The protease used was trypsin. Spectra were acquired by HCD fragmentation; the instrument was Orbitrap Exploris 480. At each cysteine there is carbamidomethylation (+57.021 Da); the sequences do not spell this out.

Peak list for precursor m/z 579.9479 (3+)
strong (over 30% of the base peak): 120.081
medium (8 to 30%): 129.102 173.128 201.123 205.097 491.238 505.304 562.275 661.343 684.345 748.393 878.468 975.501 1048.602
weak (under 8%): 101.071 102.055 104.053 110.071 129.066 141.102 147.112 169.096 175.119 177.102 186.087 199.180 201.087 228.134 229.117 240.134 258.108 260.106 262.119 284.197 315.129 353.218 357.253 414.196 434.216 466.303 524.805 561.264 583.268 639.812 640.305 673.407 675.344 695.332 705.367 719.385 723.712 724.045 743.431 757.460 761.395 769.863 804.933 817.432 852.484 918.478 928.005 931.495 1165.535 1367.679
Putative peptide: SLMQLAEDMGMKVER
Confidence in the match: 0.90
Close rivals: n/a
PTMs: none
Precursor mass error: -2.3 ppm
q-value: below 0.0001
Residues whose order the peaks leave open: S1-L2, M3-Q4, A6-M9, G10-E14
Ions assigned: y1 = 175.12 | y6 = 719.39 | y10 = 1165.54 | y10++ = 583.27 | y11++ = 639.81 | b2 = 201.12 | y12-NH3++ = 695.33 | a2 = 173.13 | imm(Q) = 101.07 | imm(E) = 102.06 | imm(M) = 104.05
Probably mixed in: FGGAEVFIKPASHGTGVVAGGAMR (4+, m/z 579.80): b2 = 205.10 | b3 = 262.12 | y4 = 434.22 | y5 = 491.24 | b6 = 561.26 | y6 = 562.28 | y7 = 661.34 | y9 = 817.43 | y10 = 918.48 | y11 = 975.50 | y15 = 1367.68